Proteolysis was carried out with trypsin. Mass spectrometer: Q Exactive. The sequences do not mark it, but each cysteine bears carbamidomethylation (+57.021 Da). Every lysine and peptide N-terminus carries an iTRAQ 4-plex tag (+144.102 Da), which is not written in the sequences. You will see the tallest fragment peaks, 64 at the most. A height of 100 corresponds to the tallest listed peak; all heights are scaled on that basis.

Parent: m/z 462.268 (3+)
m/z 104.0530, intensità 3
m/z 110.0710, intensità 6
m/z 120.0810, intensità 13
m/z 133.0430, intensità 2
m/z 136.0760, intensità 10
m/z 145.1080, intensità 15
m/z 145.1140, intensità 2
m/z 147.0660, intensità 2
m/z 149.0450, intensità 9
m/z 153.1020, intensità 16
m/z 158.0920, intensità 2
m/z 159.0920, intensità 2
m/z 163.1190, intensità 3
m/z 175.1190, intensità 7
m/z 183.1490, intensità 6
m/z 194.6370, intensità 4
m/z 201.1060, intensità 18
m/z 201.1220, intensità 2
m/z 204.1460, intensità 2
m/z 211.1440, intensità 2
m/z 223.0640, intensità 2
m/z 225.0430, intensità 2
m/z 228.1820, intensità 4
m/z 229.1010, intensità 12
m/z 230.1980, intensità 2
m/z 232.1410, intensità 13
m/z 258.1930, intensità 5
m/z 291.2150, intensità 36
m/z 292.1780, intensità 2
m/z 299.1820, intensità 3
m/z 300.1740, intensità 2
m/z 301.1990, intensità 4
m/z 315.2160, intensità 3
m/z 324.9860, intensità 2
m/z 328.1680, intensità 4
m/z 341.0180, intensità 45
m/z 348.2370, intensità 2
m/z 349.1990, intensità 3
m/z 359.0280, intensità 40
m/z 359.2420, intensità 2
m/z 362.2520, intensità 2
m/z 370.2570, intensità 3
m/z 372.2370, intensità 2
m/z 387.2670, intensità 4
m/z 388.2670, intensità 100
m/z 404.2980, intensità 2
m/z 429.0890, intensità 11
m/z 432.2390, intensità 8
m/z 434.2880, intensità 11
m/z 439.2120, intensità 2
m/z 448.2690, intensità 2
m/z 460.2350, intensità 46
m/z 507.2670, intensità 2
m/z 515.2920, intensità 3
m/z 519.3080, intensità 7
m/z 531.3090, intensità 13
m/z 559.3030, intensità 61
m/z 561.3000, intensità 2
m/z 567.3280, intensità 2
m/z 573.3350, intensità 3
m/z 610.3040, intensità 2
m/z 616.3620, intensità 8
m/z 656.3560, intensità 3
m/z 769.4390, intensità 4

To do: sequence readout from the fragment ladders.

The precursor appears at m/z 462.268 with charge 3+; its neutral mass is 1383.782 Da.

From the C-terminus, the y series, with water plus one proton (19.018) as its origin:
y1 291.2150: +272.1972 = K(+144.10)
y2 388.2670: +97.0520 = P
y3 519.3080: +131.0410 = M
y4 616.3620: +97.0540 = P
The gap from the last y ion to the whole peptide (MH+) is 768.43, which corresponds to a gap that this step does not resolve

Here is the b series, read from the N-terminus and starting from a proton (1.007):
b1 232.1410: +231.1337 = S with the terminal +144.10
b3 460.2350: +228.0940 = a gap consistent with D + L/I, or E + V, or M + P, or N + N
b4 559.3030: +99.0680 = V
b5 656.3560: +97.0530 = P
b6 769.4390: +113.0830 = L/I

These singly charged ions give only part of the sequence: S(228.0940 Da)VPLPMPK. Mass does not tell L from I, so L stands for either.

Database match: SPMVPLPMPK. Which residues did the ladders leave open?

228.0940 Da is PM, whose residues add up to 228.093.
Whole peptide: calculated 1383.786 Da, measured 1383.782.

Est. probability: 0.99
Ion assignments:
- 388.2670: y2
- 559.3030: b4
- 460.2350: b3
- 291.2150: y1
- 201.1060: internal-PM-CO
- 145.1080: whole tag
- 531.3090: a4
- 232.1410: b1
- 229.1010: internal-PM
- 616.3620: y4
- 432.2390: a3
- 519.3080: y3
- 183.1490: internal-PL-CO
- 769.4390: b6
- 328.1680: internal-PMV
- 194.6370: y2^2
- 301.1990: a2
- 370.2570: y2-H2O
- 656.3560: b5
- 104.0530: immonium M
- 211.1440: internal-PL
- 300.1740: y4-NH3^2
- 204.1460: a1